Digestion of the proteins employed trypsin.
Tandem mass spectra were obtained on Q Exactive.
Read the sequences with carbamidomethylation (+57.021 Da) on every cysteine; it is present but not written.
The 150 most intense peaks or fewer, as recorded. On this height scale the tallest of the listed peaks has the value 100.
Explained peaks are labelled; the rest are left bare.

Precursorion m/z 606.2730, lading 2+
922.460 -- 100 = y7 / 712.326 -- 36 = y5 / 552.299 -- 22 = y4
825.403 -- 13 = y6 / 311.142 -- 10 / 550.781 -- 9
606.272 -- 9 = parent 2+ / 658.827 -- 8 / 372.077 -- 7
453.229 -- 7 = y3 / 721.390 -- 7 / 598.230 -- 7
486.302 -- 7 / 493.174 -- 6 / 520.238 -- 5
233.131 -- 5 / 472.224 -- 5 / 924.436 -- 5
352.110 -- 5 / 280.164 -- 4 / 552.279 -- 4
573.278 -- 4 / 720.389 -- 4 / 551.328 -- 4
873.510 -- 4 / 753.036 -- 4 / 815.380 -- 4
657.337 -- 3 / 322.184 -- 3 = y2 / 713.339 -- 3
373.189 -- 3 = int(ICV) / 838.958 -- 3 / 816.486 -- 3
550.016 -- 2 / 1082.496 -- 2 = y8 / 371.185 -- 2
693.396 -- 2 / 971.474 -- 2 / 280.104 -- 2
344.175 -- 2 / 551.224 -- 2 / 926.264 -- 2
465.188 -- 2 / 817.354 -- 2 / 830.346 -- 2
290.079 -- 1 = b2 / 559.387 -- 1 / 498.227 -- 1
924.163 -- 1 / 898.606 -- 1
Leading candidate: ECPICVMFR
Confidence: 99%
Modifications: only the fixed ones; Monoisotopic mass: 1210.5297 Da; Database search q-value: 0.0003; Protein match: GCK domain-containing protein (CHLRE_03g144827v5, A0A2K3DV93); Protein positions: 43-51; Protein's organism: Chlamydomonas reinhardtii; Precursor neutral mass: 1210.531 Da